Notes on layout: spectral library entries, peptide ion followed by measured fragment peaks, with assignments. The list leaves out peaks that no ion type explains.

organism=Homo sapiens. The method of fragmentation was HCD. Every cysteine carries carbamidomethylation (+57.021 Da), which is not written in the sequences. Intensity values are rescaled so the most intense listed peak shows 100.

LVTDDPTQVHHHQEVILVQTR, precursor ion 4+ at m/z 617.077
101.071 11 Imm-Q
110.072 17 Imm-H
185.165 100 a2
189.087 6 TD-CO internal
201.123 9 VT internal
213.160 30 b2
217.081 20 TD internal
275.125 7 HH internal
332.110 7 TDD internal
404.223 7 y3
503.299 28 y4
611.852 8 y10(2+)
641.350 51 y16(3+)
679.695 10 y17(3+)
680.376 22 y11(2+)
729.463 34 y6
748.906 23 y12(2+)
751.709 19 y19(3+)
798.440 8 y13(2+)
828.523 19 y7
862.467 8 y14(2+)
913.000 10 y15(2+)
957.570 25 y8
961.518 55 y16(2+)
1019.028 7 y17(2+)
1085.620 28 y9
1222.678 10 y10
1359.735 7 y11
Assignment confidence: 99%

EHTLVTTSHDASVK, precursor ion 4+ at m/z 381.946
110.071 25 Imm-H
129.102 30 y1-H2O
130.086 50 y1-NH3
147.113 37 y1
159.076 5 AS internal
175.107 14 TT-CO internal
185.092 7 TT-H2O internal
203.102 11 TT internal
225.098 14 SH internal
246.181 9 y2
249.098 40 b2-H2O
253.093 8 HD internal
267.108 39 b2
324.129 13 HDA internal
328.671 43 y6(2+)
333.212 9 y3
340.125 5 SHD internal
350.145 100 b3-H2O
363.182 13 y7-H2O(2+)
368.156 33 b3
372.187 43 y7(2+)
404.249 22 y4
411.164 10 SHDA internal
413.705 6 y8-H2O(2+)
422.711 26 y8(2+)
453.246 6 a4
463.229 44 b4-H2O
473.234 32 y9(2+)
481.240 30 b4
519.276 35 y5
562.301 8 b5-H2O
580.309 7 b5
656.333 22 y6
743.366 37 y7
Assignment confidence: 99%